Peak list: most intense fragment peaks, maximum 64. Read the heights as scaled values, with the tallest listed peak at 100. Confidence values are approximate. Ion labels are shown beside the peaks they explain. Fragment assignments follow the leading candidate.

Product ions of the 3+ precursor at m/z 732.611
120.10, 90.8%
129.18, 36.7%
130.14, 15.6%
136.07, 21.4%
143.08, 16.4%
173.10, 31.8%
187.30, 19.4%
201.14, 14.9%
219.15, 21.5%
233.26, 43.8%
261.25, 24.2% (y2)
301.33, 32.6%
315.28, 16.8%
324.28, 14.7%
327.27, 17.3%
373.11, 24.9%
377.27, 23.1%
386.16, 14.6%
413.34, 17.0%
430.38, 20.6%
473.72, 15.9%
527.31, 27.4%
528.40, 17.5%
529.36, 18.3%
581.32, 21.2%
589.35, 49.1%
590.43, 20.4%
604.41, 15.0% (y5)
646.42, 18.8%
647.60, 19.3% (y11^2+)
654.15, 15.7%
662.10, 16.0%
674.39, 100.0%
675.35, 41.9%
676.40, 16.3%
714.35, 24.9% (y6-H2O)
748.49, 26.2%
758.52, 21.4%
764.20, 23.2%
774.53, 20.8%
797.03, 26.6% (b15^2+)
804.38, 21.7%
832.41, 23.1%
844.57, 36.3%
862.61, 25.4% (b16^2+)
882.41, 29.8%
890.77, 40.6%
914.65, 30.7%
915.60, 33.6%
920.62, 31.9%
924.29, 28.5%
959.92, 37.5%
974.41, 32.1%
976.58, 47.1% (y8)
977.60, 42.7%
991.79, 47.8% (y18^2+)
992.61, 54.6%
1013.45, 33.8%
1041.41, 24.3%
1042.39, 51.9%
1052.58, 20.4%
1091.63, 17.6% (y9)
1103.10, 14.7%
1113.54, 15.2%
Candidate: VDGADDDSQDSDDEKMPDLE - tentative
Measured neutral mass: 2194.811 Da

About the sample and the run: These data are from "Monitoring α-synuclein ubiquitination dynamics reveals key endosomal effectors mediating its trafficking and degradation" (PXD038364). Organism: Homo sapiens. The sample: method: HCD, ion trap MS2, MaxQuant peak list partition of pooled runs; content: spectra pooled from all runs. For digestion, trypsin was used. Low-resolution MS/MS; allow 0.5 m/z on fragment masses.